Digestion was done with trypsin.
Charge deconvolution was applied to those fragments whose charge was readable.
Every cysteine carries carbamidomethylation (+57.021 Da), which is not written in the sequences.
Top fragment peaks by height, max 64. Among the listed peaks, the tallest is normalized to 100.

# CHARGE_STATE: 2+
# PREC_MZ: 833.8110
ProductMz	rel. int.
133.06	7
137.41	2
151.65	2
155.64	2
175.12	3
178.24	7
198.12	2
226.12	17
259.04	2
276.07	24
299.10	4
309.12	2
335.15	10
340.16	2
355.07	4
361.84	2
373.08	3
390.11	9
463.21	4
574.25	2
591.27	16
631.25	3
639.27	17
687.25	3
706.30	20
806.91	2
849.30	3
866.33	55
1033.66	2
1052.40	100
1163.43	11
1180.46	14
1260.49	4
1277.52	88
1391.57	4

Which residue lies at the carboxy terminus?
Arginine, i.e. R.

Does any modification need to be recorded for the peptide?
None to report.

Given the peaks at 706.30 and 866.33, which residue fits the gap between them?
Measured gap 160.03 versus residue mass 160.03: a match to cysteine (C) with carbamidomethylation.

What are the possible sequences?
* DCNPQWCDQQCR (0.99)

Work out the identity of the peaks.
ion	m/z
y1+	175.12
internal-PQ	226.12
b2+	276.07
y2+	335.15
b3-NH3+	373.08
b3+	390.11
y3+	463.21
y4-NH3+	574.25
y4+	591.27
y9++	639.27
y5+	706.30
y6-NH3+	849.30
y6+	866.33
y7+	1052.40
y8-NH3+	1163.43
y8+	1180.46
y9-NH3+	1260.49
y9+	1277.52
y10+	1391.57

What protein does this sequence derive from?
Tenascin-like isoform X1 (LOC113507201, A0A7E5WYC5, Trichoplusia ni), residues 87 to 98.

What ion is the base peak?
mz=1052.40; ion=y7+; description=the last 7 residues (WCDQQCR), charge 1+

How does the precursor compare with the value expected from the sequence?
Theoretical m/z 833.8114; mass error -0.5 ppm.

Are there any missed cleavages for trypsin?
There are none.